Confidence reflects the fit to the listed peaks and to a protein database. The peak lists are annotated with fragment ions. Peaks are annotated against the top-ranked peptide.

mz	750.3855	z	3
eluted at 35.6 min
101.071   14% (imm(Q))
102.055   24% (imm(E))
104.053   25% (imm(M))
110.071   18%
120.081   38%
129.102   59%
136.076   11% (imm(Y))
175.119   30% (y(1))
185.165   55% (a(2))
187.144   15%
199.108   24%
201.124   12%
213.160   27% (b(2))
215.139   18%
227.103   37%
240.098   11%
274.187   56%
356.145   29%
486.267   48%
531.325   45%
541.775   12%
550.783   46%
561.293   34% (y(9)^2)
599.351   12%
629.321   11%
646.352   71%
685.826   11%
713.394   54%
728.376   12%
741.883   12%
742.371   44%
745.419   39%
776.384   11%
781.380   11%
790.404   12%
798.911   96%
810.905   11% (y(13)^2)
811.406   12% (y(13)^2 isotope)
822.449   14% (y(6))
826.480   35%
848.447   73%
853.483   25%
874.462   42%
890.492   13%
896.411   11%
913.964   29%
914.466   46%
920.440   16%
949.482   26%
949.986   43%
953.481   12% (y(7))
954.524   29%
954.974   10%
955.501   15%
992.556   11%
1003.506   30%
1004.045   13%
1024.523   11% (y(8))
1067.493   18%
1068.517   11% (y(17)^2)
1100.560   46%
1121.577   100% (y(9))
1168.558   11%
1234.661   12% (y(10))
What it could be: {"LVEC[Propionamide]IEQELPAMEQYVKR": "likely"}

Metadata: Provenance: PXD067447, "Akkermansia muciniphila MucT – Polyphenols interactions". Sample species: Akkermansia muciniphila ATCC BAA-835. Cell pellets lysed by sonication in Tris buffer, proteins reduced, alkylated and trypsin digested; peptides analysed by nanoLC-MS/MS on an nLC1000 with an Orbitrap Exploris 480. The sample: strain: MucT (ATCC BAA-835); material: cells; medium: basal medium; treatment: vehicle control; time: 21 h. For digestion, trypsin was used. Spectra were acquired by HCD fragmentation; the instrument was Orbitrap Exploris 480.